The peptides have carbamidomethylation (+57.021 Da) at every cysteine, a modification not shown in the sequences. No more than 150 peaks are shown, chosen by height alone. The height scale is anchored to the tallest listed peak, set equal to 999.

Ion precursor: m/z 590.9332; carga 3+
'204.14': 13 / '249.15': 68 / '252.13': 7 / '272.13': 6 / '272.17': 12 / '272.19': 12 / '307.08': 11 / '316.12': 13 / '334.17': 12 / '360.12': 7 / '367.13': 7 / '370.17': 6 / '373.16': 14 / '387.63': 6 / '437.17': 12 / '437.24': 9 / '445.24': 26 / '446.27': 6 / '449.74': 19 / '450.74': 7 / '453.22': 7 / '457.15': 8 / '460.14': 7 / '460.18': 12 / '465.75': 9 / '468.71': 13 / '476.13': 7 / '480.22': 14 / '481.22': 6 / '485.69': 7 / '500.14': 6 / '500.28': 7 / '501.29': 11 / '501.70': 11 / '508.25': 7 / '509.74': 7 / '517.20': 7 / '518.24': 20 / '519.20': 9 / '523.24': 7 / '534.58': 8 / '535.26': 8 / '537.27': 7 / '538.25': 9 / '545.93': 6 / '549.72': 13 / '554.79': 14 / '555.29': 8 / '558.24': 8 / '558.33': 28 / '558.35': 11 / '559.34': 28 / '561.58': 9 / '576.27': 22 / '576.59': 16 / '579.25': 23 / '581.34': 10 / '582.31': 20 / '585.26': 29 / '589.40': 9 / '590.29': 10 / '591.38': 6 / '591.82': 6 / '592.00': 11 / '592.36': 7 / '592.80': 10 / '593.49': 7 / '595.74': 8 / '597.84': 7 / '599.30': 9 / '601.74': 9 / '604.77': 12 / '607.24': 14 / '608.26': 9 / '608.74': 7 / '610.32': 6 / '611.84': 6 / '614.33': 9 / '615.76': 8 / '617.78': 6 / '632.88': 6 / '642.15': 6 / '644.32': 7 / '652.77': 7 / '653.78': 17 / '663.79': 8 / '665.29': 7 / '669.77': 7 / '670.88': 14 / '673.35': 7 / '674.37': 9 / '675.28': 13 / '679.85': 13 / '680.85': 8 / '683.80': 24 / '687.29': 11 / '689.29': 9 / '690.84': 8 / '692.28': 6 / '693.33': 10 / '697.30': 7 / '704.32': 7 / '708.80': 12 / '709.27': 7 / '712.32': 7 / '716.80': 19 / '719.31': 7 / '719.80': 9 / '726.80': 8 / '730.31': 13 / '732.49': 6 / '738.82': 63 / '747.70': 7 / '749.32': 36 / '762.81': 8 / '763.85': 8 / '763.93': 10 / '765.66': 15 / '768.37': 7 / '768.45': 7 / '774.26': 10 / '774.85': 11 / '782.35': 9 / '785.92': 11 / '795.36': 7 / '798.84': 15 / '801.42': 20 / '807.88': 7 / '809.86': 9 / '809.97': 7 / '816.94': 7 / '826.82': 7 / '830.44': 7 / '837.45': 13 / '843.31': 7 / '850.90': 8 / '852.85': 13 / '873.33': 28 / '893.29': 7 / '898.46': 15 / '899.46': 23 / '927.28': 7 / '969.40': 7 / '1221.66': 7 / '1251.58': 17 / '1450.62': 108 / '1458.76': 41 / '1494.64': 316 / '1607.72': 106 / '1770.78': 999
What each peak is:
445.24	y5
558.33	y6
673.35	y7
801.42	y9
898.46	y10
449.74	y10++
1251.58	y13
683.80	y14++
719.31	y15++
1494.64	y16
1607.72	y17
334.17	b3
774.26	b7
873.33	b8
617.78	y13-NH3++
675.28	y14-NH3++
738.82	y16-H2O++
795.36	y17-H2O++
249.15	a2
585.26	prec-NH3+++
1770.78	prec
Suggested sequence: YIGADTDVPAGDIGVGGR, carrying a calcium ion in place of two protons (+37.947 Da) at an undetermined site (90%)
Measured neutral mass: 1769.778 Da

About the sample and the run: Protease used: trypsin.